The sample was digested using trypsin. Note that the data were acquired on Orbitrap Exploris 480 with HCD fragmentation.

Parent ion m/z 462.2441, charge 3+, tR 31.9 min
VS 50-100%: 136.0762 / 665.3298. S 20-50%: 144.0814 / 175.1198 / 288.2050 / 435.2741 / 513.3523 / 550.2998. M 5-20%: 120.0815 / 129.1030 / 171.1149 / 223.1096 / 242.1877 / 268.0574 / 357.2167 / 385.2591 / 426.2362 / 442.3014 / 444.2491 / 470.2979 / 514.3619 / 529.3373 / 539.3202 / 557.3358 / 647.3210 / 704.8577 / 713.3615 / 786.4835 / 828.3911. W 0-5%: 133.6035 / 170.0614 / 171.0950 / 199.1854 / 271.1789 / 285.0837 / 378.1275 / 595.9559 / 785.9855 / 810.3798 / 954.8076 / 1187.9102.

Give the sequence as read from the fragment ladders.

Charge 3+ and m/z 462.2441 put the neutral mass of the precursor at 1383.710 Da.

y ladder as read from the C-terminus, with water plus a proton (19.018) as the base:
y1 175.1198: +156.1020 = R
y2 288.2050: +113.0852 = L/I
y3 435.2741: +147.0691 = F
y4 550.2998: +115.0257 = D
y5 665.3298: +115.0300 = D
y6 828.3911: +163.0613 = Y
The last y ion falls 556.33 short of MH+, which corresponds to a stretch that the mass alone does not identify

For the b series, read from the N-terminus and start from a proton (1.007):
b2 242.1877: +241.1804 = a gap (could be K + L/I, in either order)
b3 357.2167: +115.0290 = D
b4 470.2979: +113.0812 = L/I
b5 557.3358: +87.0379 = S

What the steps support is (241.1804 Da)DLSYDDFLR; they leave the rest open. L is written for L/I.

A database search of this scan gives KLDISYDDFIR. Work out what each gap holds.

241.1804 = KL (calculated 241.179)
The peptide's calculated mass is 1383.703 Da.

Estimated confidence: firm, 99%
Identified fragments: [(175.1198, "y(1)+"), (288.2050, "y(2)+"), (435.2741, "y(3)+"), (550.2998, "y(4)+"), (665.3298, "y(5)+"), (828.3911, "y(6)+"), (242.1877, "b(2)+"), (357.2167, "b(3)+"), (470.2979, "b(4)+"), (557.3358, "b(5)+"), (271.1789, "y(2)-NH3+"), (647.3210, "y(5)-H2O+"), (810.3798, "y(6)-H2O+"), (539.3202, "b(5)-H2O+"), (442.3014, "a(4)+"), (529.3373, "a(5)+"), (120.0815, "imm. F"), (136.0762, "imm. Y")]